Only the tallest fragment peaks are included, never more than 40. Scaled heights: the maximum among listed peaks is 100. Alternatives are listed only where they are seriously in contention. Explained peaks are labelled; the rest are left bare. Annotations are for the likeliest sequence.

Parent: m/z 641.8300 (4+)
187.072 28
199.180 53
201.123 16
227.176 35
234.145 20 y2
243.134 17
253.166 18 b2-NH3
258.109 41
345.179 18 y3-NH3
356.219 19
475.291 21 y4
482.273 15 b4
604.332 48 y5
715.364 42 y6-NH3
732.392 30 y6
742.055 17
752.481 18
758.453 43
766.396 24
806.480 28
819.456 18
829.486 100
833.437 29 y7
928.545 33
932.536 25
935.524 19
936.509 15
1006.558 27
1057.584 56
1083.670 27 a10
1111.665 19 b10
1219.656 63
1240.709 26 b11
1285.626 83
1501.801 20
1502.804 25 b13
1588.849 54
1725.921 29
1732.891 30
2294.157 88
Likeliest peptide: IRPDKGIAFLEFDNDTQEIQSK - very likely
Molecular formula: C113H178N30O38
Backbone bonds with an ion: 9 of 21
Organism: Candida albicans
Stretches of unproven order: I1-D4, K5-L10, F12-D13, N14-D15, I19-Q20, S21-K22

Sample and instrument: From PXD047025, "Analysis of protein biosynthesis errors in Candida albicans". Source organism: Candida albicans. Recorded for this sample: strain: T0; genotype: wild type; material: cells; medium: YPD; time: exponential phase (OD 1.0-1.5). The protease here was trypsin. Acquired on Q Exactive.